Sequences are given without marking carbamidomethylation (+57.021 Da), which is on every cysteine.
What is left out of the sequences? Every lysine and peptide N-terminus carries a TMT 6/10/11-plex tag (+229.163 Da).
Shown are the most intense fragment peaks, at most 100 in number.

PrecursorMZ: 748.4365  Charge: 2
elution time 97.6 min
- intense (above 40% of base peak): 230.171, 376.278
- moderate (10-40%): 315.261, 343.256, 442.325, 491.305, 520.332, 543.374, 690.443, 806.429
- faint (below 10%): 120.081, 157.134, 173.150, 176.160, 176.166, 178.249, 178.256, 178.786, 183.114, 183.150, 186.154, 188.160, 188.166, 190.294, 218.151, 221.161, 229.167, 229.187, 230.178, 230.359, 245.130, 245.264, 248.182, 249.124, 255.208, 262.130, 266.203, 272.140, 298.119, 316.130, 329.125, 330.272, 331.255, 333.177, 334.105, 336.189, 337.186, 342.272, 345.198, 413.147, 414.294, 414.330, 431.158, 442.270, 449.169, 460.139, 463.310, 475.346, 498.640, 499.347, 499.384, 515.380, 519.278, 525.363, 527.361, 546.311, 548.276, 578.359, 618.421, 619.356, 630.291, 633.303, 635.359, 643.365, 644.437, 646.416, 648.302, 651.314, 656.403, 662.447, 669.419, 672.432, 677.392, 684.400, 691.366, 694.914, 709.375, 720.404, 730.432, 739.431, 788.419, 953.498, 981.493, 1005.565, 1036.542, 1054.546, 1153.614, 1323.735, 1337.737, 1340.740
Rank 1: IVTFPW(+31.99)DK (probable, 90%)
Modifications: dioxidation on W6 | Elemental formula: C66[13C]8H112N12[15N]2O18 | Theoretical neutral mass: 1494.8488 Da | Precursor error: +6.4 ppm | Source protein: nitrite reductase (cytochrome; ammonia-forming) (Dhaf_4234, B8FUH1) | Protein positions: 207-214 | Organism: Desulfitobacterium hafniense
Ions assigned: y(1) 376.278; y(2) 491.305; y(3) 709.375; y(4) 806.429; y(5) 953.498; y(6) 1054.546; y(7) 1153.614; b(1) 343.256; b(2) 442.325; b(3) 543.374; b(4) 690.443; b(6) 1005.565; y(3)-H2O 691.366; y(4)-H2O 788.419; y(6)-H2O 1036.542; b(3)-H2O 525.363; b(4)-H2O 672.432; a(1) 315.261; a(2) 414.330; a(3) 515.380; a(4) 662.447; p-H2O(2+) 739.431; int(FP) 245.130; int(TF) 249.124; int(PW(+31.99)) 316.130; int(W(+31.99)D) 334.105; int(PW(+31.99)D) 431.158; imm. F 120.081; intact tag 230.171

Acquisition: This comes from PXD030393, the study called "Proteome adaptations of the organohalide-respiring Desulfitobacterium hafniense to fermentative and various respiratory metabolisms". Source organism: Desulfitobacterium hafniense DCB-2. Digestion of the proteins employed trypsin. Recorded with HCD fragmentation (instrument: Orbitrap Fusion Lumos).